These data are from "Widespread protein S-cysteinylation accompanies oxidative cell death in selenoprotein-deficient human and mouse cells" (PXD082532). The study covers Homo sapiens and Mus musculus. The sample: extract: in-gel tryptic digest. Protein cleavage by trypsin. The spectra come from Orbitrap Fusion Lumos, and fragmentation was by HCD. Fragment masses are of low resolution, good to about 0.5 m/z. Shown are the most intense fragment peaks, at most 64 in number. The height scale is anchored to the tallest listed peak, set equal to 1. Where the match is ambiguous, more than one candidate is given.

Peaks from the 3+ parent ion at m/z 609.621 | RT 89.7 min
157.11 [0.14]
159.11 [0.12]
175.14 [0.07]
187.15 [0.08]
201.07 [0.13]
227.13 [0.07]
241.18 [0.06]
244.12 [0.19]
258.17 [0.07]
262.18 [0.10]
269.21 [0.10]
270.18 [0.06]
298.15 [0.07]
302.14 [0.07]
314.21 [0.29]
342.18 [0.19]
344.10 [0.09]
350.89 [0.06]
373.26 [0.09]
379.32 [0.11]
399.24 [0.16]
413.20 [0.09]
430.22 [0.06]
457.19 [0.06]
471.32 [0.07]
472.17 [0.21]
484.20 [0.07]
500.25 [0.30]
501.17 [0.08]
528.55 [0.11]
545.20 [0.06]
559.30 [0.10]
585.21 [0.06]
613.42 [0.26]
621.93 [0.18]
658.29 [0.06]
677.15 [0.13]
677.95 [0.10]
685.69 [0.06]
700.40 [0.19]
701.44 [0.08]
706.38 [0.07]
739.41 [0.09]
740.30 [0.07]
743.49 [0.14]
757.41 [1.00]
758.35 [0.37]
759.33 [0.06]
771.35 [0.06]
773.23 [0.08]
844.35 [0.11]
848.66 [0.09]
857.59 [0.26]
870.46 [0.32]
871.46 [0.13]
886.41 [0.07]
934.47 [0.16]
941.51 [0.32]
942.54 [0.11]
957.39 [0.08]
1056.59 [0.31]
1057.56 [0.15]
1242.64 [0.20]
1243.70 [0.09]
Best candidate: IC[Nethylmaleimide]DQWDALGSLTHSR (confident)
PTMs: N-ethylmaleimide on C2
Molecular formula: C78H119N23O26S
Calculated mass: 1825.8417 Da
Intensity explained: 71%
Bonds covered: 14 of 14
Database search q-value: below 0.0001
Taxon: Homo sapiens
Observed mass: 1825.841 Da
Order not fixed by the main ion series: none
Interpreted peaks:
  757.41 y7
  758.35 y7 isotope
  870.46 y8
  941.51 y9
  1056.59 y10
  500.25 y4
  314.21 a2
  613.42 y5
  857.59 y14^2+
  1242.64 y11
  342.18 b2
  700.40 y6
  244.12 y2-H2O
  621.93 y11^2+
  399.24 y3
  1057.56 y10 isotope
  157.11 y1-H2O
  743.49 y13^2+
  871.46 y8 isotope
  159.11 imm W
  379.32 y7^2+
  942.54 y9 isotope
  262.18 y2
  739.41 y7-H2O
  1243.70 y11 isotope
  957.39 b7
  501.17 y4 isotope
  701.44 y6 isotope
  471.32 y9^2+
  175.14 y1
  886.41 b6
  771.35 b5
  585.21 b4
  350.89 y6^2+
  457.19 b3